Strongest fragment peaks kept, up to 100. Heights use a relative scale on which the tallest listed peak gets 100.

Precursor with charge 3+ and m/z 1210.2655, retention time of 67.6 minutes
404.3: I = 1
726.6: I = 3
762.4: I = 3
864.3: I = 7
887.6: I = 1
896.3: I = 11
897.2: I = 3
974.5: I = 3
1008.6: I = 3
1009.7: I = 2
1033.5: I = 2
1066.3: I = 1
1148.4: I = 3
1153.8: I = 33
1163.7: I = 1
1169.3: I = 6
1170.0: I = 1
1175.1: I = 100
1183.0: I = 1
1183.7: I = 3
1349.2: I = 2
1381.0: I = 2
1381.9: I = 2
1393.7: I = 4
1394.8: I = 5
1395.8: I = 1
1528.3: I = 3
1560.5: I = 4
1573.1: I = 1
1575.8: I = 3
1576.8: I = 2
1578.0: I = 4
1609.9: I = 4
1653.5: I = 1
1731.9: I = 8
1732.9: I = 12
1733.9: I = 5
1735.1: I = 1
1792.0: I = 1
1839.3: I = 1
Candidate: (itraq8)-VNEDTM(ox)ELIRGPDGVC(cam)IPC(cam)QP(ox)GQPGQLVGR, probability 10%; (itraq8)-VNEDTM(ox)ELIRGP(ox)DGVC(cam)IPC(cam)QPGQPGQLVGR, probability 10%; (itraq8)-VNEDTM(ox)ELIRGPDGVC(cam)IP(ox)C(cam)QPGQPGQLVGR, probability 5%
These differ only in where the modification sits.
Neutral mass: 3627.775 Da
Ion assignments (top candidate): y7 (726.6) | b1 (404.3) | b4 (762.4) | b13(2+) (896.3) | b15(2+) (974.5)

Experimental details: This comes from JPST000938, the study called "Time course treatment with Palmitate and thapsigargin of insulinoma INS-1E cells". The origin of the sample is Rattus rattus. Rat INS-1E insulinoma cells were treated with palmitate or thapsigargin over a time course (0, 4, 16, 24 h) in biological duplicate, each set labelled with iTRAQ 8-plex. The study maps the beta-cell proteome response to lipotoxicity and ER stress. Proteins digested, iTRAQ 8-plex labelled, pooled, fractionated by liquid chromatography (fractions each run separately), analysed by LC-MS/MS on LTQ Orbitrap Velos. Sample conditions: material: INS-1E insulinoma cells; strain: INS-1E. The protease used was trypsin. Fragmentation by CID; spectra measured on LTQ Orbitrap Velos. Fragment tolerance: 0.5 m/z.